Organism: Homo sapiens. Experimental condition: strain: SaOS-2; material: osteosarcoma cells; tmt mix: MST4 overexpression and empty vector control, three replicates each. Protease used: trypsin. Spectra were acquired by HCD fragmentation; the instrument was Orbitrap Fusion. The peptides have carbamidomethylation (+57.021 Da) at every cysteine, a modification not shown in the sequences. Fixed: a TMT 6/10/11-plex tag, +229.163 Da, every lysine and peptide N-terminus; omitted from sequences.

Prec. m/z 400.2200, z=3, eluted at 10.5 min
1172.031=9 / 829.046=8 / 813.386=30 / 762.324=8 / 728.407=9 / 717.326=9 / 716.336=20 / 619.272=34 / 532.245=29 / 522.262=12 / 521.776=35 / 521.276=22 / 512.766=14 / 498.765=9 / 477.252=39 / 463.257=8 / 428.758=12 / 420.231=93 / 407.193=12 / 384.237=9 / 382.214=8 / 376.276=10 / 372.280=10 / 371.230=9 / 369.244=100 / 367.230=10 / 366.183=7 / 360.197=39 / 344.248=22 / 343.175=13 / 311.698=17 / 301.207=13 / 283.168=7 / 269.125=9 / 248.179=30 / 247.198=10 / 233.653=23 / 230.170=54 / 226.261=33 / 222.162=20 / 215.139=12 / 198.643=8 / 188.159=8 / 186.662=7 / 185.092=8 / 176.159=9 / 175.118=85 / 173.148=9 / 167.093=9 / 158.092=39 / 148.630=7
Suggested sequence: RPPSGDNAR - 99%
Mods: only the fixed ones | Chemical formula: C46[13C]4H84N17[15N]O16 | Explained intensity: 50% | Organism: Homo sapiens | Observed mass: 1197.638 Da
Peak assignments:
* 158.092 = y1-NH3
* 175.118 = y1
* 185.092 = int. PS
* 230.170 = whole tag
* 233.653 = b2-NH3^2+
* 343.175 = y3-NH3
* 360.197 = y3
* 407.193 = y8^2+
* 420.231 = b6^2+
* 477.252 = b7^2+
* 512.766 = b8^2+
* 532.245 = y5
* 619.272 = y6
* 716.336 = y7
* 813.386 = y8